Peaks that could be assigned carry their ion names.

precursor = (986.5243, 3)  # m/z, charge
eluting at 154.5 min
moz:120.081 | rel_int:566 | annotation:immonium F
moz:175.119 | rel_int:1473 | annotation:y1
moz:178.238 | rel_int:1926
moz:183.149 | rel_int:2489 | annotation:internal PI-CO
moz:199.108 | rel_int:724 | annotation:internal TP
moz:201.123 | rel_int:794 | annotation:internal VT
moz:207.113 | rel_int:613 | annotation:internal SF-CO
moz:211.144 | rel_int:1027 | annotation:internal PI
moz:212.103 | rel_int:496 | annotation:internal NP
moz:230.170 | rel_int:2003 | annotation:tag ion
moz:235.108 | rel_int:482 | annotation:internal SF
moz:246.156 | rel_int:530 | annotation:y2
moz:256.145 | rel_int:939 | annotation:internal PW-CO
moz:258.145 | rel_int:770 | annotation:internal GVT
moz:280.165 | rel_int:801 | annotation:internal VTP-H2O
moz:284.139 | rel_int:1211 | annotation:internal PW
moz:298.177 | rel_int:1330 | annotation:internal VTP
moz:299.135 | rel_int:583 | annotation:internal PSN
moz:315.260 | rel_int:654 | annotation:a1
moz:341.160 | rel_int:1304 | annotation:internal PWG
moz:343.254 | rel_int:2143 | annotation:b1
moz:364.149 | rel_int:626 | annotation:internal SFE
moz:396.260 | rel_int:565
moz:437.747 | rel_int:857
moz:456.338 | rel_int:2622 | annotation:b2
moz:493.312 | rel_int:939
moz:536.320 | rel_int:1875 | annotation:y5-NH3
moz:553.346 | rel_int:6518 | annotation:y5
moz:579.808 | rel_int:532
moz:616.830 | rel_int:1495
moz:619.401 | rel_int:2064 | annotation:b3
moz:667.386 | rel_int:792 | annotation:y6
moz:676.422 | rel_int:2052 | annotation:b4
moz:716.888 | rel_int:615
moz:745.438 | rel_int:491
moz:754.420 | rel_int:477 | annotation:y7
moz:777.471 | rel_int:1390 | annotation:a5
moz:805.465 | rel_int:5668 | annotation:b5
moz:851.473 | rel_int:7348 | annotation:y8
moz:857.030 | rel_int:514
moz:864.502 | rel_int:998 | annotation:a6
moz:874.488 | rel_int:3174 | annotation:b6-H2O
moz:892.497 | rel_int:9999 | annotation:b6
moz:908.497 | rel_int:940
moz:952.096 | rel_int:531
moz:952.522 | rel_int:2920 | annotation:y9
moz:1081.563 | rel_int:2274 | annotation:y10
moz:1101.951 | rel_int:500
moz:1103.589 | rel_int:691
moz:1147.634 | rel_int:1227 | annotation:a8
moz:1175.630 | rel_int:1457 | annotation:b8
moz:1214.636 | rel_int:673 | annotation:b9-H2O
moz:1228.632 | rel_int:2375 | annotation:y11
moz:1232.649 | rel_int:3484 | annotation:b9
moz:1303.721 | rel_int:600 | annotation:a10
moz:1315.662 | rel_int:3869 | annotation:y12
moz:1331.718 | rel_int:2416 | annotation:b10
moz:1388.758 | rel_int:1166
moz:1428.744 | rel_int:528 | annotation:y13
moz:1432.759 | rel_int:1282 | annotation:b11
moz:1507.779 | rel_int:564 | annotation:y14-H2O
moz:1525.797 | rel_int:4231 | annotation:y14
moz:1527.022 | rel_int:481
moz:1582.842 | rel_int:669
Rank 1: (+229.16)-LLYGESPWGVTPISFETPSNPPLAR
Estimated confidence: 99%
Mods: a TMT 6/10/11-plex tag on the N-terminus; Formula: C135[13C]4H210N31[15N]O39; Calculated mass: 2956.5537 Da; Share of listed intensity explained: 88%; Source protein: acetyl-CoA carboxylase (ACACB, A0ABI8AE72); Species: Felis catus; Measured neutral mass: 2956.551 Da

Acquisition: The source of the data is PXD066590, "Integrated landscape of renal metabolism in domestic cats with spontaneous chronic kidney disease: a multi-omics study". The sample derives from Felis catus. Sample details: material: kidney medulla. The peptides result from digestion with trypsin. Source instrument: Orbitrap Fusion Lumos.